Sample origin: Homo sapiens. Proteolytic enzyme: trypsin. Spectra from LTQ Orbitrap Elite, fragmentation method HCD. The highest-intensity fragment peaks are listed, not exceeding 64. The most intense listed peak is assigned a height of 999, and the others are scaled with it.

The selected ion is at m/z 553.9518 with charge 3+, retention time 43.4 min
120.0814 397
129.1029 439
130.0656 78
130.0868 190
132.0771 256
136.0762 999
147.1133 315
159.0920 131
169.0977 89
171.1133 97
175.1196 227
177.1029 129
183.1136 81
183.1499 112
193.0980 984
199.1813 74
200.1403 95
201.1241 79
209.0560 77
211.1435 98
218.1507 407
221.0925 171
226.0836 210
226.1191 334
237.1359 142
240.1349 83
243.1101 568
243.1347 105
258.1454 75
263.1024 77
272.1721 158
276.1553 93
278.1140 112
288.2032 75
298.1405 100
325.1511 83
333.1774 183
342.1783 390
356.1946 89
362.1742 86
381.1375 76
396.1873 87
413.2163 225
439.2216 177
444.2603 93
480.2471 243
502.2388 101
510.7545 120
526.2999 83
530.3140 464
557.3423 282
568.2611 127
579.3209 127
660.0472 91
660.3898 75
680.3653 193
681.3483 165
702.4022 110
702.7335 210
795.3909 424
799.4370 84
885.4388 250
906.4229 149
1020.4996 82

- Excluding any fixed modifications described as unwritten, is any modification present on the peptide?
  The answer is yes: deamidation on N9.

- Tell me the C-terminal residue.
  Lysine, written K.

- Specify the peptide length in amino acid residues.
  Length: 15 residues.

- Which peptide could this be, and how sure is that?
  #1 NQVALNPQN(deam)TVFDAK (confidence 95%)

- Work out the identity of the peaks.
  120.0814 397 immonium F
129.1029 439 y1-H2O+
130.0656 78 ?
130.0868 190 y1-NH3+
132.0771 256 ?
136.0762 999 ?
147.1133 315 y1+
159.0920 131 ?
169.0977 89 ?
171.1133 97 ?
175.1196 227 ?
177.1029 129 ?
183.1136 81 ?
183.1499 112 ?
193.0980 984 ?
199.1813 74 ?
200.1403 95 y2-H2O+
201.1241 79 y2-NH3+
209.0560 77 ?
211.1435 98 ?
218.1507 407 y2+
221.0925 171 ?
226.0836 210 b2-NH3+
226.1191 334 ?
237.1359 142 ?
240.1349 83 ?
243.1101 568 b2+
243.1347 105 ?
258.1454 75 ?
263.1024 77 ?
272.1721 158 ?
276.1553 93 ?
278.1140 112 ?
288.2032 75 ?
298.1405 100 ?
325.1511 83 b3-NH3+
333.1774 183 y3+
342.1783 390 b3+
356.1946 89 ?
362.1742 86 VFD internal
381.1375 76 ?
396.1873 87 b4-NH3+
413.2163 225 b4+
439.2216 177 ?
444.2603 93 ?
480.2471 243 y4+
502.2388 101 y9-NH3++
510.7545 120 y9++
526.2999 83 b5+
530.3140 464 ?
557.3423 282 ?
568.2611 127 ?
579.3209 127 y5+
660.0472 91 ?
660.3898 75 ?
680.3653 193 y6+
681.3483 165 ?
702.4022 110 ?
702.7335 210 ?
795.3909 424 y7+
799.4370 84 ?
885.4388 250 ?
906.4229 149 y8-NH3+
1020.4996 82 y9+